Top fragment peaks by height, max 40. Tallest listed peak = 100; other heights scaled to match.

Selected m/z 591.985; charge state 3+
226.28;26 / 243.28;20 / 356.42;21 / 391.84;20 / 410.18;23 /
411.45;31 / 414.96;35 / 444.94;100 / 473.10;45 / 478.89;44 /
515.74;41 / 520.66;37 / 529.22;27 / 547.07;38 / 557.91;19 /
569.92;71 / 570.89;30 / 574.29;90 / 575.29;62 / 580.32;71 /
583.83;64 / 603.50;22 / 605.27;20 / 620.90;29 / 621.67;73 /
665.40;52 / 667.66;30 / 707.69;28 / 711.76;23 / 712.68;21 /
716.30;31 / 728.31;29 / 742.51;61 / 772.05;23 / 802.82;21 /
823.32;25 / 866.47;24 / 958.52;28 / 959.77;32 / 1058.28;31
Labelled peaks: 444.94 [y4] | 716.30 [y7 +LAS] | 414.96 [y8^2 +I] | 1058.28 [b10] | 665.40 [b13^2 +LAS] | 520.66 [b10-H2O^2] | 473.10 [b9^2 or y9^2] | 621.67 [b12^2 or y12^2]
Leading candidate: LAQGYPEADILASINAK
ID confidence: 0.90
Chemical formula: C79H128N20O26; Monoisotopic mass: 1772.9309 Da; Intensity explained: 27%; Bonds covered: 3 of 16; From protein: Glucan 1,6-alpha-glucosidase (C8U37_104102, A0A2T5INQ3); Order not fixed by the main ion series: L1-D9, L11-S13, I14-K17

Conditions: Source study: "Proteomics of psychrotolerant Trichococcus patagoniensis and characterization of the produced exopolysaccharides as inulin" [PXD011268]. The analysed material came from Trichococcus patagoniensis. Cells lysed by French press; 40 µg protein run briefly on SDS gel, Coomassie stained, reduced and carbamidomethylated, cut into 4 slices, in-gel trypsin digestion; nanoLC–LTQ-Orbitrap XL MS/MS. The proteins were cleaved with trypsin. Fragmentation technique: CID. Fragment m/z values are accurate only to about 0.5.